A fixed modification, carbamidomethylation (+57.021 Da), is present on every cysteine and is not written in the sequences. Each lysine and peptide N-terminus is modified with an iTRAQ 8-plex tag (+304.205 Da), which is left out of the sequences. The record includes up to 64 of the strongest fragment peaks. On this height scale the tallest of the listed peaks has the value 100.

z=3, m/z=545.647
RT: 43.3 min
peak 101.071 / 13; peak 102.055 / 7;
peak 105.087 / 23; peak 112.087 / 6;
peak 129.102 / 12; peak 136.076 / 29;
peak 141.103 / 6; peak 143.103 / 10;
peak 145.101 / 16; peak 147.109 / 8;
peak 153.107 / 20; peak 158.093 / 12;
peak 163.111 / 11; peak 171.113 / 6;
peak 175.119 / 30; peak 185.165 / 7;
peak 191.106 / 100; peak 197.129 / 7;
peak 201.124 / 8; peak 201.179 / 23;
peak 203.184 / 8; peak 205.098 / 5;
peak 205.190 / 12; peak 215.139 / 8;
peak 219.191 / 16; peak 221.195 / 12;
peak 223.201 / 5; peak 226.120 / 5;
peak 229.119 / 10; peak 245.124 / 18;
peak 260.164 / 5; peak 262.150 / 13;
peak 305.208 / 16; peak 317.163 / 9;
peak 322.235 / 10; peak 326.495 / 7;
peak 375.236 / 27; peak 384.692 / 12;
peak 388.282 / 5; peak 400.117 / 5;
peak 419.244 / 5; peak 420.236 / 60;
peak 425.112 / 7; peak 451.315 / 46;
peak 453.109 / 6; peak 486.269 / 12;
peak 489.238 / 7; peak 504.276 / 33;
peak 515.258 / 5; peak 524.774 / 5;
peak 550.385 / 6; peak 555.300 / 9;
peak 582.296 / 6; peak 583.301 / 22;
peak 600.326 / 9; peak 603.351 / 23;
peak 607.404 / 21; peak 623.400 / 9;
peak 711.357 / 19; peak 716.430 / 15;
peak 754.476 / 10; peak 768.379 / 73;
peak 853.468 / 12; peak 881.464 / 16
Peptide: DYQGLFGVK
Posterior probability: 99%
Other possibilities: none close
Modifications: only the fixed ones | Formula: C62[13C]14H119N17[15N]2O20 | Explained intensity: 34% | Bond coverage: 8 of 8 | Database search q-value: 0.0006 | Observed mass: 1633.919 Da | Order taken from the database: none
Fragment matches: b4 = 768.379, b1 = 420.236, y1 = 451.315, Y immonium = 136.076, b2 = 583.301, y3 = 607.404, b3 = 711.357, b5 = 881.464, Q immonium = 101.071, a5 = 853.468, y4 = 754.476, a2 = 555.300, y2 = 550.385

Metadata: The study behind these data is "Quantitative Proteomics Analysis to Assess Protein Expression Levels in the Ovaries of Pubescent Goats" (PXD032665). The sample originates from Capra hircus. The sample: strain: Anhui white goat; material: ovary; itraq mix: prepubertal and pubertal ovaries. Digest: trypsin. Mass spectrometer: Q Exactive HF.